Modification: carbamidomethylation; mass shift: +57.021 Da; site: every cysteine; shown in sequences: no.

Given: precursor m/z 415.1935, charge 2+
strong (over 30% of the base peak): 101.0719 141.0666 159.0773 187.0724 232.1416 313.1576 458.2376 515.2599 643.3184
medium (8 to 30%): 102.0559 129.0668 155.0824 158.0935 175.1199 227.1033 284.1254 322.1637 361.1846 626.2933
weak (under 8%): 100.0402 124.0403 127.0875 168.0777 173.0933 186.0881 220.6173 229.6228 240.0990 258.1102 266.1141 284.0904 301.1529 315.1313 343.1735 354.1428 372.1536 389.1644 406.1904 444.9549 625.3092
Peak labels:
175.1199,y1
232.1416,y2
361.1846,y3
458.2376,y4
229.6228,y4++
515.2599,y5
643.3184,y6
322.1637,y6++
187.0724,b2
315.1313,b3
372.1536,b4
158.0935,y1-NH3
343.1735,y3-H2O
220.6173,y4-H2O++
625.3092,y6-H2O
626.2933,y6-NH3
313.1576,y6-H2O++
354.1428,b4-H2O
159.0773,a2
406.1904,parent-H2O++
127.0875,int(GP-CO)
155.0824,int(GP)
186.0881,int(QG)
227.1033,int(PE)
240.0990,int(EQ-H2O)
258.1102,int(EQ)
266.1141,int(GPE-H2O)
284.1254,int(GPE)
101.0719,imm Q
102.0559,imm E
Ranked matches:
- GEQGPEGR	99%
Modifications: none
Chemical formula: C32H52N12O14
Intensity explained: 88%
Backbone bonds with an ion: 6 of 7
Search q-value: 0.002
Protein's organism: Brugia malayi
Specificity: one end was not made by the enzyme

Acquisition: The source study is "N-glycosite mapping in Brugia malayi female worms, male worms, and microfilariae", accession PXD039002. Sampled organism(s): Brugia malayi. Sample conditions: material: whole worms; time: adult male; treatment: PNGase F deglycosylation in 18O water; extract: total tryptic peptides (no enrichment). For digestion, trypsin was used. Mass spectrometer: Q Exactive.